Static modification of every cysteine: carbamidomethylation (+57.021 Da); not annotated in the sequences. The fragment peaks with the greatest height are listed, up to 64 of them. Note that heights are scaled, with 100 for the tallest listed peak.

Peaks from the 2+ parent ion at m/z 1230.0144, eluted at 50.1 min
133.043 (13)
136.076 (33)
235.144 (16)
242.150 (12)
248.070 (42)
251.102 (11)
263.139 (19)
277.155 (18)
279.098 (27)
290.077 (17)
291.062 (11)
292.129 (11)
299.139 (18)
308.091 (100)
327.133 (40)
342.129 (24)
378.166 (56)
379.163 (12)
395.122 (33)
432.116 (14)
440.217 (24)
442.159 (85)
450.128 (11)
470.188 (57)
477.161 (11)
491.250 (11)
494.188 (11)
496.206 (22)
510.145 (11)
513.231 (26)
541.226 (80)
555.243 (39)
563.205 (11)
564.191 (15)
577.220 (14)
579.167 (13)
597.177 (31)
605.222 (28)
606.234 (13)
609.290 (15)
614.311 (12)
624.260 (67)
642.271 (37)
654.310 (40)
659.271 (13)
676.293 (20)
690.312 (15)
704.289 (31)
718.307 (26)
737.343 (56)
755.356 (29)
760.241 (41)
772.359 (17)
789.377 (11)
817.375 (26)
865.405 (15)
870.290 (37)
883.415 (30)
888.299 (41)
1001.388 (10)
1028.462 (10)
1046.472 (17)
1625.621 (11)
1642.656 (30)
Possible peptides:
1. VYDYYLPDEQATIQYSDSCE (almost certain)
Backbone bonds with an ion: 12 of 19
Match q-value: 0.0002
From protein: Alpha-2-macroglobulin like 1 (A2ML1, F1MB32)
Residues: 1439-1458
Protein's organism: Bos taurus
Peak labels: y_2 = 308.091 | int. YDY = 442.159 | b_4 = 541.226 | int. PDEQ = 470.188 | b_3 = 378.166 | y_6 = 760.241 | y_7 = 888.299 | int. DYYL = 555.243 | int. PDEQAT = 642.271 | y_7-H2O = 870.290 | Y immonium = 136.076 | y_3 = 395.122 | b_5 = 704.289 | y_5 = 597.177 | y_14 = 1642.656 | int. YDYY = 605.222 | a_4 = 513.231 | b_6 = 817.375 | int. YYL = 440.217 | int. PDE = 342.129 | a_5 = 676.293 | b_2 = 263.139 | y_2-H2O = 290.077 | a_2 = 235.144 | C(cam) immonium = 133.043 | y_5-H2O = 579.167 | int. SDSC = 450.128 | int. QYSD = 494.188 | y_14-NH3 = 1625.621 | y_4 = 510.145 | a_6 = 789.377 | y_8 = 1001.388

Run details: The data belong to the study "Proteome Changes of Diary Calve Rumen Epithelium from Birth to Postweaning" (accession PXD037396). The sample originates from Bos taurus. The sample: strain: Holstein; material: rumen epithelium. Cleaved with trypsin. MS2 spectra: HCD, acquired on Q Exactive HF.